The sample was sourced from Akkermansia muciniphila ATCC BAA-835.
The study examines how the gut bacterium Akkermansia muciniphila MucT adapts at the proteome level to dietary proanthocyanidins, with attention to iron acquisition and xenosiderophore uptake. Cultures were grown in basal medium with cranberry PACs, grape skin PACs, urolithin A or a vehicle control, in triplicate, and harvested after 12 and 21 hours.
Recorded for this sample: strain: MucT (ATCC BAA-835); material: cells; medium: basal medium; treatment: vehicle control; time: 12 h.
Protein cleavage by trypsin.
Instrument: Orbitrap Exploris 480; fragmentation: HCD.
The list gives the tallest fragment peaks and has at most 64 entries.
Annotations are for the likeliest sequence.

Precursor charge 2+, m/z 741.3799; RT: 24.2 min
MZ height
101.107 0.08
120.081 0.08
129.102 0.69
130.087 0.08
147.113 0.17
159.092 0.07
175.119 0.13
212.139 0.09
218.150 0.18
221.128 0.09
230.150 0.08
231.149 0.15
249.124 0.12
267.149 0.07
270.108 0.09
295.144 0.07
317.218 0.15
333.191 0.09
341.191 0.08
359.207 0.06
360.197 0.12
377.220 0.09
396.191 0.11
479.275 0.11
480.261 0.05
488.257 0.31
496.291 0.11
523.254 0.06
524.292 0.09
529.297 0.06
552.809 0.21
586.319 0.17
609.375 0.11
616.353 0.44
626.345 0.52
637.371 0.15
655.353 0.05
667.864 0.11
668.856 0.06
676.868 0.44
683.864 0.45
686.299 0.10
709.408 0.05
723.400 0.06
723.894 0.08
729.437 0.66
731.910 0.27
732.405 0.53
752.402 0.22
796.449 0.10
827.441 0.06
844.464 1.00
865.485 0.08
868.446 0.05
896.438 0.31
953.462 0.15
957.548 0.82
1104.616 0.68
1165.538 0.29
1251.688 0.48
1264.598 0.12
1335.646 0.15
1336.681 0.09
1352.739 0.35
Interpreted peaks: 147.11 [y1], 218.15 [y2], 317.22 [y3], 529.30 [y5], 586.32 [y6], 796.45 [y8], 655.35 [y12++], 683.86 [y13++], 686.30 [b6], 896.44 [b8], 953.46 [b9], 1165.54 [b11], 1264.60 [b12], 1335.65 [b13], 129.10 [y1-H2O], 130.09 [y1-NH3], 868.45 [a8], 101.11 [immonium K], 159.09 [immonium W]
First choice: DGWGRNPLGPDVAK (0.99)
Modifications: none
Molecular formula: C65H100N20O20
Calculated monoisotopic mass: 1480.7423 Da
Precursor mass error: +2.0 ppm
Backbone bonds with an ion: 8 of 13
From protein: 2,3-bisphosphoglycerate-independent phosphoglycerate mutase (gpmI, B2UMU5)
Location: 13-26
Residues the ladder does not order: W3-N6, P7-L8, P10-D11
Likely also present: KTFFLDLKQNAR [z=2] - 175.12 [y1], 230.15 [b2], 360.20 [y3], 377.22 [b3], 488.26 [y4], 616.35 [y5], 637.37 [b5], 729.44 [y6], 752.40 [b6], 844.46 [y7], 865.49 [b7], 957.55 [y8], 1104.62 [y9], 1251.69 [y10], 1352.74 [y11]